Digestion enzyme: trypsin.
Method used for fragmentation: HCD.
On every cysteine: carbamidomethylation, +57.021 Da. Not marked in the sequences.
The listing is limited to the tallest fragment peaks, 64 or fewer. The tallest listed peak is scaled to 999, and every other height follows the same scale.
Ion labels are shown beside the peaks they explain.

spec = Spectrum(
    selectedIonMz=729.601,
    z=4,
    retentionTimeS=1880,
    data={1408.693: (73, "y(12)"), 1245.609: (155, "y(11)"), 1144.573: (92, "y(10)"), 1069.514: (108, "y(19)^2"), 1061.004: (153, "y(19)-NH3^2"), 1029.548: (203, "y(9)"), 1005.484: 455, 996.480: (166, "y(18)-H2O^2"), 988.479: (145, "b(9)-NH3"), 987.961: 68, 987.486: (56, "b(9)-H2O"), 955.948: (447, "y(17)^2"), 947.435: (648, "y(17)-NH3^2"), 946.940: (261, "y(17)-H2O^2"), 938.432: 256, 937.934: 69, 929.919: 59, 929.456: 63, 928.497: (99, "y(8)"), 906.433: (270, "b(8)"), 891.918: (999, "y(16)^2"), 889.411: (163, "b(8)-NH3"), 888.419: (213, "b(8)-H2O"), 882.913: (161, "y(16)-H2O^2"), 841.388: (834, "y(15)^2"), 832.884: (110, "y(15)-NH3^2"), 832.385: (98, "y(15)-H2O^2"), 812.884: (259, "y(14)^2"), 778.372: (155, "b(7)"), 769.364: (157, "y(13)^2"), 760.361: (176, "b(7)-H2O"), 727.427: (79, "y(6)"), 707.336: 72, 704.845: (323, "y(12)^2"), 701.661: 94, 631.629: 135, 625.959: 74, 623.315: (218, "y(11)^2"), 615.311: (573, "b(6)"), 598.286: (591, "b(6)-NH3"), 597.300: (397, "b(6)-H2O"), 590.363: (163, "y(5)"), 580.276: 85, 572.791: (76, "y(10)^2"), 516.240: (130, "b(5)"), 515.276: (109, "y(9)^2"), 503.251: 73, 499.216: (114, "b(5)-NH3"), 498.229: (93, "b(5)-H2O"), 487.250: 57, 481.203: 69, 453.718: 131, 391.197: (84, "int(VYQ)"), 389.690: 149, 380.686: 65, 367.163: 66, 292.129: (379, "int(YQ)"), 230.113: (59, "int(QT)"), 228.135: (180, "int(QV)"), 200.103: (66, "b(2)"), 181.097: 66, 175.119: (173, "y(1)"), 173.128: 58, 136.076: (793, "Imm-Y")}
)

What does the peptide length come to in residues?
A total of 26 residues.

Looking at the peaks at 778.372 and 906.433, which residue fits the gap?
Taking the difference yields 128.061, in agreement with glutamine (Q), residue mass 128.059.

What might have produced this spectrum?
QATTNVYQVQTGSEYTDTSNHSSLKR
Confidence: very strong, 99%
Other possibilities: none close

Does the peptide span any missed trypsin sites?
1 missed, following K25.

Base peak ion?
m/z 891.918 is identified as y(16)^2, representing the last 16 residues (TGSEYTDTSNHSSLKR), charge 2+.

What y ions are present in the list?
y1, y5, y6, y8, y9, y10, y11, y12, y13, y14, y15, y16, y17 and y19.

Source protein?
ARF GTPase-activating protein GIT2 (GIT2, Q14161), residues 478 to 503.